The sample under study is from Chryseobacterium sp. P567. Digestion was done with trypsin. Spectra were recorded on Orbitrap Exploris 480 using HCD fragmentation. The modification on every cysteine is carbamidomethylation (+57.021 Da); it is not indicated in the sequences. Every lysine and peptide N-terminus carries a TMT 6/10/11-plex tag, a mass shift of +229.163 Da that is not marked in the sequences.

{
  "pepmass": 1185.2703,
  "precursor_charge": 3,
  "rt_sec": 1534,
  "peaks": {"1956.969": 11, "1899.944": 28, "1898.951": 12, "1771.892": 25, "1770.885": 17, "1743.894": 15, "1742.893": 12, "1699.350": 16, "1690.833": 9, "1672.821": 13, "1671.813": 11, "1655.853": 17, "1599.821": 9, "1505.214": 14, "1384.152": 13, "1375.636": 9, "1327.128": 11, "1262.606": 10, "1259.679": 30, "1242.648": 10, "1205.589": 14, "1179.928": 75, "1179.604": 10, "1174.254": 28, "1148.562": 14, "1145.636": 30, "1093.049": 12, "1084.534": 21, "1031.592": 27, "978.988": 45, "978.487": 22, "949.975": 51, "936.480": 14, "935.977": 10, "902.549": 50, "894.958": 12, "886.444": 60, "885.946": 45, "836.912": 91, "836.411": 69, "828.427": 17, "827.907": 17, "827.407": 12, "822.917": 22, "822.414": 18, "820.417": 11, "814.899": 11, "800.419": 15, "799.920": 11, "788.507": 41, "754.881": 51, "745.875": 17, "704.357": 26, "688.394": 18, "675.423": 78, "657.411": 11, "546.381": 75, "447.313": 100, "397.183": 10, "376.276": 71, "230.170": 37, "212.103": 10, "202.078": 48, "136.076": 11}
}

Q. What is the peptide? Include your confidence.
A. SSQRPTAYGTETYVQGPNQNNENLEVAK - very strong, 99%

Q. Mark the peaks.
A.
- 136.08: immonium Y
- 212.10: internal PN
- 230.17: intact tag
- 376.28: y1
- 397.18: internal QGPN
- 447.31: y2
- 546.38: y3
- 657.41: y4-H2O
- 675.42: y4
- 688.39: b4
- 704.36: b11^2+
- 745.88: b12-H2O^2+
- 754.88: b12^2+
- 788.51: y5
- 799.92: y12^2+
- 800.42: y12^2+ isotope
- 827.41: b13-H2O^2+
- 827.91: b13-H2O^2+ isotope
- 828.43: y13^2+
- 836.41: b13^2+
- 836.91: b13^2+ isotope
- 885.95: b14^2+
- 886.44: b14^2+ isotope
- 902.55: y6
- 949.98: b15^2+
- 978.49: b16^2+
- 978.99: b16^2+ isotope
- 1031.59: y7
- 1145.64: y8
- 1242.65: y9-NH3
- 1259.68: y9
- 1655.85: y13
- 1671.81: b13
- 1672.82: b13 isotope
- 1742.89: a14
- 1743.89: a14 isotope
- 1770.89: b14
- 1771.89: b14 isotope
- 1898.95: b15